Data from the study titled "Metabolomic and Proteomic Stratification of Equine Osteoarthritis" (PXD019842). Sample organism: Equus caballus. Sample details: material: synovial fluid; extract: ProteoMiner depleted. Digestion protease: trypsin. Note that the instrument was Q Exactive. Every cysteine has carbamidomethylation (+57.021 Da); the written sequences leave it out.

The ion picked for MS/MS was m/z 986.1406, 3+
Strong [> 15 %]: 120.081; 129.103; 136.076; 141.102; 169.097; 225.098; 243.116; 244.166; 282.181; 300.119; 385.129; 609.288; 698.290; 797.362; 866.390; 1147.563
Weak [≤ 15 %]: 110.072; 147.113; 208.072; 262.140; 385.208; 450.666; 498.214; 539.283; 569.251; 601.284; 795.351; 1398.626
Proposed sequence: SHCIAEVKEDDLPSDLPALAADFAEDK (confidence 0.90)
Modifications: only the fixed ones | Elemental formula: C127H198N32O47S | Monoisotopic mass: 2955.3808 Da | Mass error: +6.5 ppm | Share of listed intensity explained: 82% | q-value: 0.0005 | Source protein: Albumin (ALB, P35747) | Residues: 310-336 | Residues the ladder does not order: S1-H2, K8-L16, P17-L19, A21-D22, F23-E25
Ion assignments: y1 +K = 147.113, y2 +D = 262.140, y5 +FAE = 609.288, y7 +AD = 795.351, y8 +A = 866.390, y11 +PAL = 1147.563, b2 +SH = 225.098, b3 +C = 385.129, b4 +I = 498.214, b5 +A = 569.251, b6 +E = 698.290, b7 +V = 797.362, y1-18 = 129.103, PA-28 internal = 141.102, PA internal = 169.097, LPA internal = 282.181, PSD internal = 300.119, PALAAD internal = 539.283, immonium H = 110.072, immonium F = 120.081